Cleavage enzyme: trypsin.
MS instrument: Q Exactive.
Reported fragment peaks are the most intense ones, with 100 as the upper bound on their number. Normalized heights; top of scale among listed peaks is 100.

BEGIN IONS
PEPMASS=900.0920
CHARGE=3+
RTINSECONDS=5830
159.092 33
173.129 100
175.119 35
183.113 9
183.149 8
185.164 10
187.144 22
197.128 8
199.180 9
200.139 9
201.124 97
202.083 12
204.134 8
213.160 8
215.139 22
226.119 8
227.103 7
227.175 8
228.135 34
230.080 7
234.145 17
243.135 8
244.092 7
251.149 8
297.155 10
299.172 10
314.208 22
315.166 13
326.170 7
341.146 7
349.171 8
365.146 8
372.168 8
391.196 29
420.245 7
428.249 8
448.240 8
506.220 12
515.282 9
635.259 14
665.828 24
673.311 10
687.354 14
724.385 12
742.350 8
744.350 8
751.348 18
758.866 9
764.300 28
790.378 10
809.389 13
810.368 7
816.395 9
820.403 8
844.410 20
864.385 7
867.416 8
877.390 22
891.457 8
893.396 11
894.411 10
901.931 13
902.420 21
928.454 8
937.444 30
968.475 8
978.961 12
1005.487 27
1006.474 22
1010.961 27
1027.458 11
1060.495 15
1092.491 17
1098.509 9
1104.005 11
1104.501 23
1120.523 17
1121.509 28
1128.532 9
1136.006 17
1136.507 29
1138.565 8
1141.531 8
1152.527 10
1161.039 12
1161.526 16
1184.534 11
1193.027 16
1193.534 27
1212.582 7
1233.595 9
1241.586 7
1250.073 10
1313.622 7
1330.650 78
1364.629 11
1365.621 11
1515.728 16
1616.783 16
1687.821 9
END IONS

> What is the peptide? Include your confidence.
SLLNSYM[Oxidation]ADATGQPLDKIEEDTDR
Estimated confidence: 99%

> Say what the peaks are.
175.119 y1
391.196 y3
506.220 y4
635.259 y5
764.300 y6
877.390 y7
1005.487 y8
1120.523 y9
1233.595 y10
1330.650 y11
665.828 y11++
1515.728 y13
1616.783 y14
1687.821 y15
844.410 y15++
901.931 y16++
937.444 y17++
1010.961 y18++
1092.491 y19++
1136.006 y20++
1193.027 y21++
201.124 b2
314.208 b3
428.249 b4
515.282 b5
1313.622 y11-NH3
978.961 y18-CH4SO++
1060.495 y19-CH4SO++
1104.005 y20-CH4SO++
183.113 b2-H2O
173.129 a2
894.411 p-NH3+++
199.180 int. LL-CO
200.139 int. LN-CO
202.083 int. NS
215.139 int. IE-CO
226.119 int. QP
227.175 int. LL
228.135 int. LN
243.135 int. IE
297.155 int. LNS-H2O
315.166 int. LNS
326.170 int. PLD
365.146 int. NSY
1104.501 y20-CH4SO++ M+1
1136.507 y20++ M+1
1193.534 y21++ M+1